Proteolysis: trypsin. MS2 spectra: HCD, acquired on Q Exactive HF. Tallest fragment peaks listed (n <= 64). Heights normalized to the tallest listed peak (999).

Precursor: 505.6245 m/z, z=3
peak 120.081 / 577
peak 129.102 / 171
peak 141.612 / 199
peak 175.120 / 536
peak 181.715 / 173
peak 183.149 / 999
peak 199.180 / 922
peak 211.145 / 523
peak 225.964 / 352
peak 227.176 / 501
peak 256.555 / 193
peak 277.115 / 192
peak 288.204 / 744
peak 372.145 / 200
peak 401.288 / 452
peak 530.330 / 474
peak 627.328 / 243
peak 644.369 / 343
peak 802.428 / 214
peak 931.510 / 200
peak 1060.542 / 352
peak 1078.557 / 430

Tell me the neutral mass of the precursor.
The m/z less the proton mass (1.00728), all multiplied by 3, is 1513.852 Da.

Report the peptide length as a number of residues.
Number of residues: 13.

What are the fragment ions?
120.08 imm F, 175.12 y1, 183.15 internal LP-CO, 199.18 a2, 211.15 internal LP, 227.18 b2, 288.20 y2, 401.29 y3, 530.33 y4, 644.37 y5, 1060.54 y9-H2O, 1078.56 y9

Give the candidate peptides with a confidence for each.
ILPIFEGTNEILR - confident, 99%

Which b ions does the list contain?
b2.

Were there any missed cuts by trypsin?
There are none.